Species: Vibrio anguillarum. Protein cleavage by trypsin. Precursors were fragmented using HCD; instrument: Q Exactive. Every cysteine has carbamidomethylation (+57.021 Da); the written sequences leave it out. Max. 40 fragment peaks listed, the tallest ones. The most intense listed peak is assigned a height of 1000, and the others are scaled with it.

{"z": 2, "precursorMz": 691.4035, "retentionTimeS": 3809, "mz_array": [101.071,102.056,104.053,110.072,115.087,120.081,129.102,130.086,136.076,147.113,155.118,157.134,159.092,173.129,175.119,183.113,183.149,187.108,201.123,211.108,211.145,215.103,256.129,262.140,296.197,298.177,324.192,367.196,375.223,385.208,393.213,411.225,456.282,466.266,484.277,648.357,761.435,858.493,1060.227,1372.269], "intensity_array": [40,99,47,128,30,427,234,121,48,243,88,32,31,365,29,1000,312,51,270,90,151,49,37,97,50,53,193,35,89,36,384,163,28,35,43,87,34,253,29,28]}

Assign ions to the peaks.
101.07  immonium Q
129.10  y1-H2O
130.09  y1-NH3
147.11  y1
173.13  internal LS-CO
183.11  a2
183.15  internal LP-CO
187.11  internal SV
201.12  internal LS
211.11  b2
211.15  internal LP
262.14  y2
296.20  a3
298.18  internal SLP
324.19  b3
375.22  y3
385.21  internal PLSS
393.21  b4-H2O
411.23  b4
456.28  y4-H2O
484.28  internal PLSSV
648.36  y6
761.44  y7
858.49  y8

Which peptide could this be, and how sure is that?
[Gln->pyro-Glu]-QVLSLPLSSVLDK [99%]

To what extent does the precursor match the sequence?
+4.3 ppm, based on a calculated m/z of 691.4005.

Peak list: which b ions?
b2, b3 and b4.